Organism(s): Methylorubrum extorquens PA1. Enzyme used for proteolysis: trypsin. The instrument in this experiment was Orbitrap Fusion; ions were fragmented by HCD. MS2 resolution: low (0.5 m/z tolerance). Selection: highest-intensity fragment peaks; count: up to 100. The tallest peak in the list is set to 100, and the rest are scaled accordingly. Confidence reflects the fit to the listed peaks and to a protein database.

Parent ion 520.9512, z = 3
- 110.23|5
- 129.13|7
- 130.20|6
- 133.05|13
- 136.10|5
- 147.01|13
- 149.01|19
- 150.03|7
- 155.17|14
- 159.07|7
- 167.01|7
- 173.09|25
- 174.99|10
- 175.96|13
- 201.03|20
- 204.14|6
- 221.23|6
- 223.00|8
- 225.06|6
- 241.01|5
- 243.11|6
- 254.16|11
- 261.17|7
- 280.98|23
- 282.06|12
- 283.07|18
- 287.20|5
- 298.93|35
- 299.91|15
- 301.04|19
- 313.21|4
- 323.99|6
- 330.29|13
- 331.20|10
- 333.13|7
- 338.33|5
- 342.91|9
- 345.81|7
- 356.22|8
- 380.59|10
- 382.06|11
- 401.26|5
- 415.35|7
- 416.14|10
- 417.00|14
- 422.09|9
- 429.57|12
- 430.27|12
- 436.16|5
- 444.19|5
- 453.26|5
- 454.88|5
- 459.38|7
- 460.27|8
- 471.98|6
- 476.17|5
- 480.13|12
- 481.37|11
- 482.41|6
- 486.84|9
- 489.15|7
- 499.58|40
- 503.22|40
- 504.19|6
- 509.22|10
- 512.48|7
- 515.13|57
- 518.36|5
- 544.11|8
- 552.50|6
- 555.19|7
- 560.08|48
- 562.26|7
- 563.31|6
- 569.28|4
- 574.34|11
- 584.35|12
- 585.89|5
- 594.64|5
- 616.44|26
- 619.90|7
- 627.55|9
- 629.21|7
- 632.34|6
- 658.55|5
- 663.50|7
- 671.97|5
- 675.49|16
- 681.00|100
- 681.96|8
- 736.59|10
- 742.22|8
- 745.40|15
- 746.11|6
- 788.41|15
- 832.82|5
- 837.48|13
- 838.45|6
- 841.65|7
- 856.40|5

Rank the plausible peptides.
1) AEELLFVIGEERR (0.99)

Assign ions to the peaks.
173.09	a2
174.99	y1
201.03	b2
380.59	y6(2+)
460.27	y3
486.84	b9(2+)
503.22	y8(2+)
515.13	p-H2O(3+)
560.08	y9(2+)
681.00	y11(2+)
745.40	y12(2+)

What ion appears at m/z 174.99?
The ion y1 accounts for m/z 174.99: the last residue (R), charge 1+.